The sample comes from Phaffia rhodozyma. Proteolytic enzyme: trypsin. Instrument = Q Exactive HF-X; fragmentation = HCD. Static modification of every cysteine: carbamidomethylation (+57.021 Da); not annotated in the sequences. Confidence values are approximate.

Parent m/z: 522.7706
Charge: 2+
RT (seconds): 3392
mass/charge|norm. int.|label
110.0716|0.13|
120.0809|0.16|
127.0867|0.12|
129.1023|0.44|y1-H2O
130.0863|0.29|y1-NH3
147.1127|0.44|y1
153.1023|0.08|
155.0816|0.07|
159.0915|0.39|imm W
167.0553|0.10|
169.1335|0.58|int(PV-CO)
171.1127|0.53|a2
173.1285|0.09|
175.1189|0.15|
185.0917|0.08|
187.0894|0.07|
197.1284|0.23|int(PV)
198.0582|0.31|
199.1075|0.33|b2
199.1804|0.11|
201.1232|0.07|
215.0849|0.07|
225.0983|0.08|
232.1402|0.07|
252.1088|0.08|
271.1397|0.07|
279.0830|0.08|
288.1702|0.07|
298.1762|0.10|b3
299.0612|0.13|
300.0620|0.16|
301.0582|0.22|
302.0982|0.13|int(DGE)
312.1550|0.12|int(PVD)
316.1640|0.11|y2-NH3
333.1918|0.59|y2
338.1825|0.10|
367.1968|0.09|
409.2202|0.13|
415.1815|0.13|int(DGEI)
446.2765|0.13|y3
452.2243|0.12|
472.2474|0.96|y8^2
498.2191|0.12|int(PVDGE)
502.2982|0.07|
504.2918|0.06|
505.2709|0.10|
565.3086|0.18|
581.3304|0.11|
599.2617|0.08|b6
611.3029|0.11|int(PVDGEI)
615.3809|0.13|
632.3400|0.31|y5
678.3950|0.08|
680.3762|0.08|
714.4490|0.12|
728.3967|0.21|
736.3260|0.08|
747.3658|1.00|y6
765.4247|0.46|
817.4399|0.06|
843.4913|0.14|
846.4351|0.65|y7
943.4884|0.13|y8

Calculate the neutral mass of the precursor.
Computed: 1043.527 Da. Method: (m/z − 1.00728) × 2.

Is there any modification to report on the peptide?
No, none to report.

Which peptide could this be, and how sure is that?
TPVDGEIWK (almost certain)

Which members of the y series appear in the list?
y1, y2, y3, y5, y6, y7 and y8.

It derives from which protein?
Endonuclease (A0A0F7SQ33), residues 85 to 93.

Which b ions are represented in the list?
b2, b3 and b6.

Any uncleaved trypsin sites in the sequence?
None.